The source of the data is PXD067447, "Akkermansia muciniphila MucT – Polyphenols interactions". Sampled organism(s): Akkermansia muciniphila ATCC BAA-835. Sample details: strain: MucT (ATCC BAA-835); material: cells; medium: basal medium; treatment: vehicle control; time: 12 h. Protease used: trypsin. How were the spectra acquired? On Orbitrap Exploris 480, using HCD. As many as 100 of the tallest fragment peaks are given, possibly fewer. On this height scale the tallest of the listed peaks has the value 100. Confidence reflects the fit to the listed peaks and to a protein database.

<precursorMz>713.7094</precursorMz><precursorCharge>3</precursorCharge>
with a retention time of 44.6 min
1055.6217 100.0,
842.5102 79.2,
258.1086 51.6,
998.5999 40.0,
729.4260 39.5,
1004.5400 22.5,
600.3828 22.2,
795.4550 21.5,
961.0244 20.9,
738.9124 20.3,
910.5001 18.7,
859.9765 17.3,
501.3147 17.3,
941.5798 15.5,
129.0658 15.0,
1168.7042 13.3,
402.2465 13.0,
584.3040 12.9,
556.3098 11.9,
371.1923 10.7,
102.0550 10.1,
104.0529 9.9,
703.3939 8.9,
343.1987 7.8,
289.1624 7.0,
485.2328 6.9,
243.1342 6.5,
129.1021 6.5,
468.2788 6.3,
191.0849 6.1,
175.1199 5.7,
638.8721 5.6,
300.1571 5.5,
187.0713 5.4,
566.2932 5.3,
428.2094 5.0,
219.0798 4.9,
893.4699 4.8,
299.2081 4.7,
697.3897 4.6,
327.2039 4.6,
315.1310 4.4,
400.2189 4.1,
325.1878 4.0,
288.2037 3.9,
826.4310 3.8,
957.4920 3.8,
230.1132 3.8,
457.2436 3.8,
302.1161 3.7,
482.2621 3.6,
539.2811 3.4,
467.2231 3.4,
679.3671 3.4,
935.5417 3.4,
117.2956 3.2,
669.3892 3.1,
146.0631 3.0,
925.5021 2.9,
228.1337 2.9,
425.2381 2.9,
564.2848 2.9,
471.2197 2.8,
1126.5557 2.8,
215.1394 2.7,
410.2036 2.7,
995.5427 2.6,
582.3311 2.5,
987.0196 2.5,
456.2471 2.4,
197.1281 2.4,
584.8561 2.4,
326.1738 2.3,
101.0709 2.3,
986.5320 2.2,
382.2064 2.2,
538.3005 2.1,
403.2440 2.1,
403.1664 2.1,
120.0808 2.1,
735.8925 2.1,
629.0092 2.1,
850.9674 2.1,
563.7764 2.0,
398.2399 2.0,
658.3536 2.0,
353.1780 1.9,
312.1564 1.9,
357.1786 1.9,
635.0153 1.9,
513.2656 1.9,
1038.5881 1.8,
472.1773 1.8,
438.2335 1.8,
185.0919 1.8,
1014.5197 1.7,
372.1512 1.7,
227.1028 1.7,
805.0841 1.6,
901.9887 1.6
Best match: MSTTELAELIDSKFRELR
Probability: 0.99
Molecular formula: C92H155N25O31S; Calculated monoisotopic mass: 2138.1042 Da; Precursor mass error: +1.0 ppm; Explained intensity: 24%; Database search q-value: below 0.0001; Source protein: 30S ribosomal protein S1 (Amuc_0247, B2UME1); Residues: 1-18; Order not fixed by the main ion series: I10-D11, S12-E16
Assigned peaks: {"y17++": 1004.5400, "y13++": 795.4550, "y16++": 961.0244, "y12++": 738.9124, "y15++": 910.5001, "y14++": 859.9765, "immonium E": 102.0550, "immonium M": 104.0529, "y11++": 703.3939, "y7++": 468.2788, "a2": 191.0849, "y1": 175.1199, "y10++": 638.8721, "b2": 219.0798, "y3-NH3": 400.2189, "y2": 288.2037, "b3-H2O": 302.1161, "y7": 935.5417, "y17-H2O++": 995.5427, "y9++": 582.3311, "b4-H2O": 403.1664, "immonium F": 120.0808, "y14-H2O++": 850.9674, "y15-NH3++": 901.9887}
Further peaks fit a co-eluting peptide: AGELGGVLEVVLNR, 2+, precursor 713.41. Ions: b2 129.0658, b3 258.1086, y2 289.1624, b4 371.1923, y3 402.2465, b6 485.2328, y4 501.3147, b7 584.3040, y5 600.3828, b8 697.3897, y6 729.4260, b9 826.4310, y7 842.5102, b10 925.5021, y8 941.5798, y9 998.5999, y10 1055.6217, y11 1168.7042